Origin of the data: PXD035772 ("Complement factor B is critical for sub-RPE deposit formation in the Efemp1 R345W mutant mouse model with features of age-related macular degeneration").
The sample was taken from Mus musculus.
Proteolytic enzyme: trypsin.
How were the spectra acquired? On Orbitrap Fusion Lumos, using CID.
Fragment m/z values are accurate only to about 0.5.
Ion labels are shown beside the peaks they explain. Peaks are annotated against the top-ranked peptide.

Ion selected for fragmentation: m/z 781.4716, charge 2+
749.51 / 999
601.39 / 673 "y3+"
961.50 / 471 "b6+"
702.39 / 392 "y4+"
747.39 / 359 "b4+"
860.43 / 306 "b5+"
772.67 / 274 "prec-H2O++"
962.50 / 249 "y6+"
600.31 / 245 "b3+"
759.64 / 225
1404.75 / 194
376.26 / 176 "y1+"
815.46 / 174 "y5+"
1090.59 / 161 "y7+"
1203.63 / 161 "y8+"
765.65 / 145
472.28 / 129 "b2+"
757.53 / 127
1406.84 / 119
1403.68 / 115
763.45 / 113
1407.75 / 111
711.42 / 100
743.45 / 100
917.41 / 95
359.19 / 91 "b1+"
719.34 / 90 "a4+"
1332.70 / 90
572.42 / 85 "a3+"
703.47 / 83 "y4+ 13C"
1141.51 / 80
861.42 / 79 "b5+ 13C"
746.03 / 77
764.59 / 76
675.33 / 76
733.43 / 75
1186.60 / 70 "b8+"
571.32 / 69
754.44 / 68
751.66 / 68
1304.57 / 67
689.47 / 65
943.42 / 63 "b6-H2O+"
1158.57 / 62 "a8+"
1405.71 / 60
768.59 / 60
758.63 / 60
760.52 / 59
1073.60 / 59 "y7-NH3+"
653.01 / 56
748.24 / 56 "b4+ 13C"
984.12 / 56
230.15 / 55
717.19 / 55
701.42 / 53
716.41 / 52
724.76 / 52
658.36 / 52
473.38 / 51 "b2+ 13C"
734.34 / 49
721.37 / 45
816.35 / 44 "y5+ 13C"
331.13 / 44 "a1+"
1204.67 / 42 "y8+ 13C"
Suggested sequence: [TMT6plex]-ELQFITPQK[TMT6plex], secure, 99%
Modified residues: a TMT 6/10/11-plex tag on the N-terminus and a TMT 6/10/11-plex tag on K9
Molecular formula: C67[13C]8H122N14[15N]2O19
Explained intensity: 54%
Bond coverage: 7 of 8
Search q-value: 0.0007
From protein: Protein WWC2 (Wwc2, Q6NXJ0)
Protein positions: 357-365
Species: Mus musculus